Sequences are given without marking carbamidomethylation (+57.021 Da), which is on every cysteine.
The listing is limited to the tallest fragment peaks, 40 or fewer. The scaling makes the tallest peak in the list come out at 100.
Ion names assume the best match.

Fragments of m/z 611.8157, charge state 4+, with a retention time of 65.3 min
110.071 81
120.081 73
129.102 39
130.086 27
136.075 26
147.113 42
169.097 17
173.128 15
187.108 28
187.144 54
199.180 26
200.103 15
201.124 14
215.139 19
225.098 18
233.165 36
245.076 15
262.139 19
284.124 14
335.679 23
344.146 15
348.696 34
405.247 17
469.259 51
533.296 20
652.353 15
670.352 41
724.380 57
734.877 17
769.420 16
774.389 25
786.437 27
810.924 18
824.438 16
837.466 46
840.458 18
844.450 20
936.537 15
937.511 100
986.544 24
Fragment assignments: y1 (147.113), b6 (670.352), y1-H2O (129.102), y1-NH3 (130.086), y13++ (774.389), y2 (262.139), y11++ (652.353)
Match: LQQTQAQVDEVVDIM(+15.99)RVNVDK (confidence 90%)
Modifications: oxidation on M15 | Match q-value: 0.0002 | Measured neutral mass: 2443.234 Da | Order not fixed by the main ion series: L1-A6, Q7-V8, D9-E10, V11-V19
Apparently also in the isolation window: LLSHCLLVTLASHHPADFTPAVHASLDK/5 at m/z 610.92, with y5 (533.296), b6 (724.380), y7 (769.420), b7 (837.466), y8 (840.458), b8 (936.537), y9 (937.511)

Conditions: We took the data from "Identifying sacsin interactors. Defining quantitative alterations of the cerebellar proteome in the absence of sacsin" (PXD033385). Organisms in this study: Homo sapiens and Mus musculus. The study asks what sacsin, the protein lost in the neurodegenerative ataxia ARSACS, does in neurons. Endogenous sacsin was immunoprecipitated from SH-SY5Y cells differentiated into neurons, with SACS knockout cells as the negative control, to find its interactors. Label-free proteomics compared cerebella of 5-month-old Sacs knockout and wild-type mice (3 each, each injected twice). The sample: strain: C57BL/6; material: cerebellum; genotype: wild type; extract: whole tissue lysate (8 M urea); method: Orbitrap Exploris 480. Protein cleavage by trypsin. Method used for fragmentation: HCD.